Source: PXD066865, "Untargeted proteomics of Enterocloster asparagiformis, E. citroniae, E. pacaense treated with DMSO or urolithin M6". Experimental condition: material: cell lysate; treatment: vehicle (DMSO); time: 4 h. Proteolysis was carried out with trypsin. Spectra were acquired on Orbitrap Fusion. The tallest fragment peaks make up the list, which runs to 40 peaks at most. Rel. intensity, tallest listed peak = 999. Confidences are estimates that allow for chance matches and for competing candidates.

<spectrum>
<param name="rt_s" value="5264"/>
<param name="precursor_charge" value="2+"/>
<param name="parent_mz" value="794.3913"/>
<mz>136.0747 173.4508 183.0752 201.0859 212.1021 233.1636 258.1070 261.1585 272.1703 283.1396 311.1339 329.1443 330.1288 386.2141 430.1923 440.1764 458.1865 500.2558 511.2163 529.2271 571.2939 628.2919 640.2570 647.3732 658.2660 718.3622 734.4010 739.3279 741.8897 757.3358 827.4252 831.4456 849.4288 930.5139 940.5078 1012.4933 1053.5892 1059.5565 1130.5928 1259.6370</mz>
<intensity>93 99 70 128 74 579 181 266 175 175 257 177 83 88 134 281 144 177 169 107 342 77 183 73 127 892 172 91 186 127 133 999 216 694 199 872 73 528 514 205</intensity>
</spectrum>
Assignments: b2-H2O = 183.08, b2 = 201.09, internal NP = 212.10, internal IF-CO = 233.16, b3 = 258.11, internal IF = 261.16, y2 = 272.17, b4-H2O = 311.13, b4 = 329.14, internal EAE = 330.13, y3 = 386.21, a5 = 430.19, b5-H2O = 440.18, b5 = 458.19, y4 = 500.26, b6-H2O = 511.22, b6 = 529.23, y5 = 571.29, b7-H2O = 640.26, b7 = 658.27, y6 = 718.36, b8-H2O = 739.33, b8 = 757.34, y7 = 831.45, y8 = 930.51, y9 = 1059.56, y10 = 1130.59, y11 = 1259.64
Sequence: EAGAEAEVIFANNPR, 0.99
Molecular formula: C68H106N20O24 | Calculated monoisotopic mass: 1586.7689 Da | Precursor error: -0.5 ppm | Backbone bonds with an ion: 12 of 14 | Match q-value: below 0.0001 | From protein: F420-0--gamma-glutamyl ligase (ABID13_003784, A0A3E2VPT2) | Organism: Enterocloster citroniae | Measured neutral mass: 1586.768 Da